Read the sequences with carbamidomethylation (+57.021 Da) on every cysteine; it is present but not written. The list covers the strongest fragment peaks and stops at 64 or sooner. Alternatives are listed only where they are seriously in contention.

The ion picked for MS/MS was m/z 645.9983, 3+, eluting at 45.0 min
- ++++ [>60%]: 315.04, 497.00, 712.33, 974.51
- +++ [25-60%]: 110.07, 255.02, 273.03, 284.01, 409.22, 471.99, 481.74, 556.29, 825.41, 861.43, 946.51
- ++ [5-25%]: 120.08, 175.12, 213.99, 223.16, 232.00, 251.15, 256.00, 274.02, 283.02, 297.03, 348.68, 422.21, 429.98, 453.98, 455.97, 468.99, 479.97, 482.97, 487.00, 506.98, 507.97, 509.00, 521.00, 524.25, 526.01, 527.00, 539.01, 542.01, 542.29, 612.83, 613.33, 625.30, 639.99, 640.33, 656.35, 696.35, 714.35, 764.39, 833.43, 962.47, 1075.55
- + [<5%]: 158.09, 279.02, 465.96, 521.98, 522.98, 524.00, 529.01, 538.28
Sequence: RNPSASTFLHLSTN(+0.98)SFR
Chance of being right: 99%
Molecular formula: C84H130N26O27
Monoisotopic mass: 1934.9599 Da
Precursor mass error: +6.8 ppm
Source protein: Hyaluronidase-2 (HYAL2, Q12891)
Position in protein: 379-395
Stretches of unproven order: R1-T7, S15-F16
Ion assignments:
* 110.07 = Imm-H
* 120.08 = Imm-F
* 158.09 = y1-NH3
* 175.12 = y1
* 223.16 = internal LH-CO
* 251.15 = internal LH
* 348.68 = b7-H2O(2+)
* 409.22 = y3
* 422.21 = b8-H2O(2+)
* 481.74 = y8(2+)
* 524.25 = y4
* 538.28 = y9(2+)
* 556.29 = b10(2+)
* 612.83 = b11(2+)
* 613.33 = b11(2+) M+1
* 625.30 = y5
* 639.99 = p-H2O(3+)
* 640.33 = p-H2O(3+) M+1
* 656.35 = b12(2+)
* 696.35 = b7-H2O
* 712.33 = y6
* 714.35 = b7
* 764.39 = b14(2+)
* 825.41 = y7
* 833.43 = a8
* 861.43 = b8
* 946.51 = a9
* 962.47 = y8
* 974.51 = b9
* 1075.55 = y9

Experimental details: The analysed material came from Homo sapiens. Digestion enzyme: trypsin. Fragmented by HCD.